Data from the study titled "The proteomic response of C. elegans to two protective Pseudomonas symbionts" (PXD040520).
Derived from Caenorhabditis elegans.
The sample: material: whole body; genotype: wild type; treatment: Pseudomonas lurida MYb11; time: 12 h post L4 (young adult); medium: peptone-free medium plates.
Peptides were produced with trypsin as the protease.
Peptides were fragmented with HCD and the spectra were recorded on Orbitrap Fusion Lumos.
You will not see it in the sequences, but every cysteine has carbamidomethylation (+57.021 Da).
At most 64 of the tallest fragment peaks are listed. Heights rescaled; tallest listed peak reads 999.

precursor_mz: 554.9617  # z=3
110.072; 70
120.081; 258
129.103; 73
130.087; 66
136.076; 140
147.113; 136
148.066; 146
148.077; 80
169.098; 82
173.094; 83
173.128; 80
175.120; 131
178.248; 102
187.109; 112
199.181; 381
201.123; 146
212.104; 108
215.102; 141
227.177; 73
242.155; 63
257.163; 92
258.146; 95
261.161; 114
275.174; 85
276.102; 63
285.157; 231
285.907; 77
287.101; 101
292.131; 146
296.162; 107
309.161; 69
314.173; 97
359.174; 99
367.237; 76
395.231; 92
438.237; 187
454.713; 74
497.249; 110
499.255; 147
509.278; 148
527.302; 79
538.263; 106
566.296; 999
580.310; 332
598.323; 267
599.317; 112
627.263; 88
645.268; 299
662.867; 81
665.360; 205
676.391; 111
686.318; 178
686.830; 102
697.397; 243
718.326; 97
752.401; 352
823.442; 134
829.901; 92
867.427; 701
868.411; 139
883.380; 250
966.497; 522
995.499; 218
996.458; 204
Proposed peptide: EALVNAVVDSVGAYQK
Match confidence: 99%
Modified residues: none
Elemental formula: C73H119N19O25
Share of listed intensity explained: 54%
From protein: Yeast SEC homolog (sec-24.2, Q23368)
Position in protein: 764-779
Organism: Caenorhabditis elegans
Observed mass: 1661.863 Da
Peak assignments:
y5 566.296
y8 867.427
y9 966.497
y7 752.401
b6-H2O 580.310
b6 598.323
b7 697.397
int VNA 285.157
y6 665.360
y3 438.237
y4 509.278
int YQ 292.131
int VD 215.102
Y immonium 136.076
y1 147.113
int SV 187.109
b3-H2O 296.162
b3 314.173
y2-NH3 258.146
y2-H2O 257.163
b4-H2O 395.231
y2 275.174
a2 173.094
int SV-H2O 169.098
y1-H2O 129.103
y1-NH3 130.087